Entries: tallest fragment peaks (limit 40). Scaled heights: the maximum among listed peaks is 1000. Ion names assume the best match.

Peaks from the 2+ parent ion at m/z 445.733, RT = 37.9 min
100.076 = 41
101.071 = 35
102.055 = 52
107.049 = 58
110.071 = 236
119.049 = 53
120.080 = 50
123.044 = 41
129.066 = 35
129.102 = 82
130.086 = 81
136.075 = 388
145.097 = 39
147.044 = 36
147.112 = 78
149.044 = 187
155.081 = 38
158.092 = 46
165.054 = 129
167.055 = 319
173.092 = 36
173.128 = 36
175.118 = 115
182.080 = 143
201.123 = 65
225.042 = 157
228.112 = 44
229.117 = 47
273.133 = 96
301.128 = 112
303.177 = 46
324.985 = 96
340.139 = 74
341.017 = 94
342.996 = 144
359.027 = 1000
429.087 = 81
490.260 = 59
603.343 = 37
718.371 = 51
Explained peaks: 145.10 a(2), 155.08 b(2)-18, 158.09 y(1)-17, 173.09 b(2), 175.12 y(1), 490.26 y(4), 603.34 y(5), 718.37 y(6)
Best hit: ATDISLDR [fairly confident, 90%]
PTMs: none | Chemical formula: C36H63N11O15 | Matched intensity: 9% | Cleavages seen: 4 of 7 | Measured neutral mass: 889.451 Da

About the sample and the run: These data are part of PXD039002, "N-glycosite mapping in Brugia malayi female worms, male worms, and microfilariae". Source organism: Brugia malayi. Sample details: material: microfilariae; time: microfilariae; treatment: PNGase F deglycosylation in 18O water; extract: total tryptic peptides (no enrichment). Digest: trypsin. Data were collected with HCD fragmentation on Q Exactive.